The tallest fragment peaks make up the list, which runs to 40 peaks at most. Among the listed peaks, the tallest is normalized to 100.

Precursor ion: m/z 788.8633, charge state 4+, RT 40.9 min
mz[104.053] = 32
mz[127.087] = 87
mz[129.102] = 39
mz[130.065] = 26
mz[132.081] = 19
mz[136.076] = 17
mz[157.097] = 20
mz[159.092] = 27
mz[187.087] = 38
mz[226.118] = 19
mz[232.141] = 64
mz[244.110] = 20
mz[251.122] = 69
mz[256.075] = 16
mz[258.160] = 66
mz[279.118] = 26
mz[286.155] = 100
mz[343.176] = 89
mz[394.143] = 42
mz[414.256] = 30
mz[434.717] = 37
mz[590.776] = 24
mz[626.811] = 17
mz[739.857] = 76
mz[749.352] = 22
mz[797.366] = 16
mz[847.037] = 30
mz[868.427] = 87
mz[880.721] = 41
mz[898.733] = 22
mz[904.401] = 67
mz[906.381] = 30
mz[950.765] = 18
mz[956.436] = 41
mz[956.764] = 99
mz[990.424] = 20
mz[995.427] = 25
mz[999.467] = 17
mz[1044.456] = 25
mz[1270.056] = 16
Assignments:
| m/z | ion |
|---|---|
| 232.14 | y2 |
| 995.43 | y9 |
| 590.78 | y11(2+) |
| 990.42 | y19(2+) |
| 1270.06 | y26(2+) |
| 847.04 | y26(3+) |
| 880.72 | y27(3+) |
| 904.40 | y28(3+) |
| 956.44 | y30(3+) |
| 286.16 | b2 |
| 343.18 | b3 |
| 258.16 | a2 |
| 129.10 | int. GV-CO |
| 157.10 | int. GV |
| 244.11 | int. WG |
| 104.05 | imm. M |
| 159.09 | imm. W |
| 956.76 | y30(3+) 13C |
Assignment: VWGVATGSSSGLAHC[Carbamidomethyl]SVSGGDGKMDTMIGDGR [probable, 90%]
Calculated monoisotopic mass: 3151.4121 Da
Intensity explained: 52%
Backbone bonds with an ion: 9 of 31
Protein match: Trinucleotide repeat-containing gene 6C protein (TNRC6C, Q9HCJ0)
Location: 261-292
Organism: Homo sapiens

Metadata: The sample is from Homo sapiens. Experimental condition: strain: HEK293T; medium: DMEM with 10% fetal calf serum and 2 mM glutamine; method: Q Exactive, HCD, label-free. The proteins had been digested by trypsin. Dissociation method: HCD.